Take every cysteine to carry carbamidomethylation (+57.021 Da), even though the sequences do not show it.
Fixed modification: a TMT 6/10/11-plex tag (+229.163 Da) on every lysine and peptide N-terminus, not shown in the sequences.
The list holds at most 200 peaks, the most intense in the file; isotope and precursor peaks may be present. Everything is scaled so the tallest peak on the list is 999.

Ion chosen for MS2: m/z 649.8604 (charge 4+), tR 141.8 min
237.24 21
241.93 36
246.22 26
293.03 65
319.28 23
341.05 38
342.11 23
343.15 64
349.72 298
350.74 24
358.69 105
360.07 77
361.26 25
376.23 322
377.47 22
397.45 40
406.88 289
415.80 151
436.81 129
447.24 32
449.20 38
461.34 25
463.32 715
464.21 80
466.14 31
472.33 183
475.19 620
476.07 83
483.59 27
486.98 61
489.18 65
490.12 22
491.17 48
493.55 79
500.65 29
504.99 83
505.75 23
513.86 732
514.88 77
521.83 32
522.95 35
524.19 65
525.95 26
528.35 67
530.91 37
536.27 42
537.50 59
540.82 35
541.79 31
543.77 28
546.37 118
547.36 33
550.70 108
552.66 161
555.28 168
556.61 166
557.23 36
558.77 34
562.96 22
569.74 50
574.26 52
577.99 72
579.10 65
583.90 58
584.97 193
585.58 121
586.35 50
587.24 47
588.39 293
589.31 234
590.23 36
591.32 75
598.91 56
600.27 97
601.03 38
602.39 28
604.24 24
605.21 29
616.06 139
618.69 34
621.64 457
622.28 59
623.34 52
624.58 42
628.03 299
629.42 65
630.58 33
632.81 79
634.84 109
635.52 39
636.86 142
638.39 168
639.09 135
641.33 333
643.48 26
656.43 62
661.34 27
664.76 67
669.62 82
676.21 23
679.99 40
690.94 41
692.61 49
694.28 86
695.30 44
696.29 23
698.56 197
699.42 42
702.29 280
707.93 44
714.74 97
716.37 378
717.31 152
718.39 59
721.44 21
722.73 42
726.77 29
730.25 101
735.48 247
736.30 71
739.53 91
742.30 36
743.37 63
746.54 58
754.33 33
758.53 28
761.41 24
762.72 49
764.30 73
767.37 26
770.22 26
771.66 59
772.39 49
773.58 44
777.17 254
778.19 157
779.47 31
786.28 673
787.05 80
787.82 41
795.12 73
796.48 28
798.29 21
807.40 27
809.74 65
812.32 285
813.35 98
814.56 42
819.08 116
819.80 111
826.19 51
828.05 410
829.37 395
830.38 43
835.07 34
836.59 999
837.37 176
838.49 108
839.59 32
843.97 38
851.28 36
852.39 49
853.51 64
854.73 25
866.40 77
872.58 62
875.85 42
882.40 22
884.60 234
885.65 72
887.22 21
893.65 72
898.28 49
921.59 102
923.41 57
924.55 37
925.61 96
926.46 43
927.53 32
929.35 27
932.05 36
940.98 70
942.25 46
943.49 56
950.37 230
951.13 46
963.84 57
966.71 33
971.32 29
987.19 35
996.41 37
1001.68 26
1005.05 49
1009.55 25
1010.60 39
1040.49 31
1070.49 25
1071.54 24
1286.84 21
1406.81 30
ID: NQILNLTTDNANILLQIDNAR (0.99)
Modifications: only the fixed ones
Monoisotopic mass: 2595.4183 Da
Precursor mass error: -2.2 ppm
Explained intensity: 37%
Cleavages seen: 12 of 20
Source protein: Keratin, type I cytoskeletal 10 (KRT10, P13645)
Residues: 208-228
Observed mass: 2595.412 Da
Stretches of unproven order: N1-Q2, N5-L6, D9-A11, N12-I13, D18-N19, A20-R21
Labelled peaks:
246.22	y2+
358.69	y6++
463.32	b6++
472.33	b2+
475.19	y4+
476.07	y4+ iso1
513.86	b7++
585.58	y10++ or b3+
588.39	y5+
698.56	b4+
699.42	b4+ iso1
714.74	b11++
716.37	y6+
717.31	y6+ iso1
735.48	y13++
786.28	y14++
812.32	b5+ or y7-NH3+
819.08	b13-H2O++
828.05	b13++
829.37	y7+
830.38	y7+ iso1
836.59	y15++
925.61	b6+
926.46	b6+ iso1
950.37	y17++

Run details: Species: Homo sapiens. The protein sample was treated with trypsin for digestion. MS instrument: Orbitrap Fusion | fragmentation: CID. The fragment scans are low resolution (about ±0.5 m/z).